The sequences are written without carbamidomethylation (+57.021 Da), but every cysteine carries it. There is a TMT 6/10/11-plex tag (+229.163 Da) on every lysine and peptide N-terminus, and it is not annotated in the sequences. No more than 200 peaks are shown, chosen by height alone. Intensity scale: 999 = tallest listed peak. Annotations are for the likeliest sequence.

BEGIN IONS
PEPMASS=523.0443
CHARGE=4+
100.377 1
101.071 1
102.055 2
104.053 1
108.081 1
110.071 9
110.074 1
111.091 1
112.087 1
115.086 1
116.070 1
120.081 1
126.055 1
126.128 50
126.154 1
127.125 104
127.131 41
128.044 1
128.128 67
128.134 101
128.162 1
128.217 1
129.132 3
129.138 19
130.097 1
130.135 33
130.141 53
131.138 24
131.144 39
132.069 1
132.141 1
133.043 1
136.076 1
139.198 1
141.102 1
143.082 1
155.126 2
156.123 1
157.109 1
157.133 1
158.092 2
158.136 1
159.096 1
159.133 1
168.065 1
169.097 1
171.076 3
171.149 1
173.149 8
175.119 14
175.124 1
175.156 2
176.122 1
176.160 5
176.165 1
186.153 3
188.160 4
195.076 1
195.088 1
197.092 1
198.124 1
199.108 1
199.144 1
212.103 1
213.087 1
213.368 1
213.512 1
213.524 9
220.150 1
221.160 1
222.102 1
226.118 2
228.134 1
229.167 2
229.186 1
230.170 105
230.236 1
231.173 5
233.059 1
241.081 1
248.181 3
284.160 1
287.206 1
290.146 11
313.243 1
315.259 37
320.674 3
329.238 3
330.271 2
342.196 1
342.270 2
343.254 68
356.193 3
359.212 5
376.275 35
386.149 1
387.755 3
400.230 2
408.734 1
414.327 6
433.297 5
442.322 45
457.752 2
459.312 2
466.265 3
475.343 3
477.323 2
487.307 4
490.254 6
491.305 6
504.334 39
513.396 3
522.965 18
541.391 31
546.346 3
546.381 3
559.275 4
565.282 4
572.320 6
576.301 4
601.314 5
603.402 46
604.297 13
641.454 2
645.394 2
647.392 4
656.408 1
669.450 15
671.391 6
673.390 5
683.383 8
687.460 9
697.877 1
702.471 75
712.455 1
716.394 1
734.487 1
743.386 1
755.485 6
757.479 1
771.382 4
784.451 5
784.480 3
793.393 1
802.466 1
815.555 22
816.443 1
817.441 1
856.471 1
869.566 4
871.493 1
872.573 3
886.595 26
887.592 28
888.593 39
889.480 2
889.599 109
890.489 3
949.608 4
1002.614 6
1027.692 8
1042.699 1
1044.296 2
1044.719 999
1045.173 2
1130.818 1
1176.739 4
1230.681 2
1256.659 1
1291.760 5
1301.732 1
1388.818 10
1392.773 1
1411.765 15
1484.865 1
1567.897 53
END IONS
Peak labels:
- y1 +K, 376.275
- y2 +T, 477.323
- y4 +KD, 949.608
- y6 +NI, 1176.739
- y7 +D, 1291.760
- y8 +P, 1388.818
- b1 +E, 359.212
- b2 +M, 490.254
- b3 +N, 604.297
- y2-H2O, 459.312
- a3, 576.301
- immonium E, 102.055
- immonium M, 104.053
- intact tag, 230.170
- reporter ion, 126.128
- reporter ion, 127.125
- reporter ion, 127.131
- reporter ion, 128.128
- reporter ion, 128.134
- reporter ion, 129.132
- reporter ion, 129.138
- reporter ion, 130.135
- reporter ion, 130.141
- reporter ion, 131.138
- reporter ion, 131.144
- reporter ion iso1, 132.141
- intact tag iso1, 231.173
Best candidate: EMNPPDNIKDTK 60%
Precursor neutral mass: 2088.148 Da

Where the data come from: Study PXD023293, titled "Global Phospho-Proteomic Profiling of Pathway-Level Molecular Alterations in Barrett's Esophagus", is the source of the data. The biological material was derived from Homo sapiens. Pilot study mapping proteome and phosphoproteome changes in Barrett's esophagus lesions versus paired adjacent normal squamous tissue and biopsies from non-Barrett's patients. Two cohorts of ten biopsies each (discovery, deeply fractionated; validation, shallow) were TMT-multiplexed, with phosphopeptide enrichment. The sample: material: esophageal biopsy; multiplexed: Barrett's esophagus, paired adjacent normal and non-Barrett's control biopsies. The digesting enzyme was trypsin. Analysis was carried out on Q Exactive HF-X. Peaks come from MaxQuant's processed lists, in which most multiply charged fragments are given as 1+.